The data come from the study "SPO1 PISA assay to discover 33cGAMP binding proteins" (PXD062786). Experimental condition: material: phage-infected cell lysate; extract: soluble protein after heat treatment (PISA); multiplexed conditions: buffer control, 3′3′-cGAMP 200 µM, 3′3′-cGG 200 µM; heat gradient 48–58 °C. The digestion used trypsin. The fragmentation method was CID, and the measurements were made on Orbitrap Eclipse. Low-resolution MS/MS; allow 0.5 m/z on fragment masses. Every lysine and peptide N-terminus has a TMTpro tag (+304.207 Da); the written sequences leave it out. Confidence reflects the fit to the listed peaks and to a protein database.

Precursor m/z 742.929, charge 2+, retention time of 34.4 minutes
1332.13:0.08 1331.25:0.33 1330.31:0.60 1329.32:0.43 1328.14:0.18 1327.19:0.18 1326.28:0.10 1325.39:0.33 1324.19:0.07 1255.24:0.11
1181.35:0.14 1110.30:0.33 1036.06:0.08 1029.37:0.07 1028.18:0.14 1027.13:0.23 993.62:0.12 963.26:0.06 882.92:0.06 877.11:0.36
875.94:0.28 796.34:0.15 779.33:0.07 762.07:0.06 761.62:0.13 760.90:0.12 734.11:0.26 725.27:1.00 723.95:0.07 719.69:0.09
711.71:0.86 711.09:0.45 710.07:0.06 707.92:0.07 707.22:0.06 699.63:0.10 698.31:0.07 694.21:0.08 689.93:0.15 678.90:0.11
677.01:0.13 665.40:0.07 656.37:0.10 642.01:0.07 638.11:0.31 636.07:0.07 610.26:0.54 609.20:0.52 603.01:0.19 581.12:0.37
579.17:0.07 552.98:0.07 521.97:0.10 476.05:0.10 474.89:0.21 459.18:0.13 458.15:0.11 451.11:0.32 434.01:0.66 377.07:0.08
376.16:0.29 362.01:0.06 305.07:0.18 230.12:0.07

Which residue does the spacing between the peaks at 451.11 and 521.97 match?
The separation is 70.86, consistent with alanine (A) at residue mass 71.04.

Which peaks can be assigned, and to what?
376.16  b1
377.07  b1 isotope
451.11  y1
474.89  b2
521.97  y2
603.01  b3
609.20  y3
689.93  b4
707.22  y4-NH3
963.26  b7

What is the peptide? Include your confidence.
AVQSADSAK
Assignment confidence: high, 99%
Could also be: none